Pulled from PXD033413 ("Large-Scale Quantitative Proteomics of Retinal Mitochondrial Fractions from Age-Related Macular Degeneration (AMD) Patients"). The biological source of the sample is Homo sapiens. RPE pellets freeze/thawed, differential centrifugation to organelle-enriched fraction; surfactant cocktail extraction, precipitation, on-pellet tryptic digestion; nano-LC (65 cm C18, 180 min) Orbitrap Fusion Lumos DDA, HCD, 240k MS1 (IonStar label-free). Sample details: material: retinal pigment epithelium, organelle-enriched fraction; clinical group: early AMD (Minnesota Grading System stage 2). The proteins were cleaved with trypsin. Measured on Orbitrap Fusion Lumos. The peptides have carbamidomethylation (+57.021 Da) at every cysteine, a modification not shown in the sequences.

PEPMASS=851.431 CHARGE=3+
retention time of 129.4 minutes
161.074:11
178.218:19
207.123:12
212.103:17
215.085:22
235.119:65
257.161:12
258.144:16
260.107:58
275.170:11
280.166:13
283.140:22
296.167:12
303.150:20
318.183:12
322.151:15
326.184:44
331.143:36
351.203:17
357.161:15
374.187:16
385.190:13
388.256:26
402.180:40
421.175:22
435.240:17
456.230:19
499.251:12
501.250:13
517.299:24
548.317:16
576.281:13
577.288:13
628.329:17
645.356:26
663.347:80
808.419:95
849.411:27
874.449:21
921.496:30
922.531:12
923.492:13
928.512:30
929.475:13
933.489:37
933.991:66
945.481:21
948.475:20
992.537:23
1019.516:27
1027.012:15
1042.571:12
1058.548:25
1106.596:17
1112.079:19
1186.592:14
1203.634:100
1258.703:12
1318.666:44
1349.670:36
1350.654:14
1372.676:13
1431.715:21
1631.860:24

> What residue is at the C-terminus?
K, lysine.

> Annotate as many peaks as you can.
275.170 = y(2), 388.256 = y(3), 517.299 = y(4), 645.356 = y(5), 808.419 = y(6), 921.496 = y(7), 992.537 = y(8), 1106.596 = y(9), 1203.634 = y(10), 1318.666 = y(11), 1631.860 = y(14), 933.489 = y(16)^2, 260.107 = b(3), 331.143 = b(4), 402.180 = b(5), 501.250 = b(6), 1349.670 = b(14), 257.161 = y(2)-18, 258.144 = y(2)-17, 628.329 = y(5)-17, 303.150 = a(4), 374.187 = a(5), 207.123 = internal PH-28, 212.103 = internal PN, 235.119 = internal PH, 283.140 = internal PNA, 322.151 = internal PHS, 421.175 = internal YQE, 499.251 = internal QELQ, 548.317 = internal PHSLL, 663.347 = internal PHSLLD, 933.991 = y(16)^2 iso1

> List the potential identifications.
AGMAAVADPHSLLDPNAIYQELQK - almost certain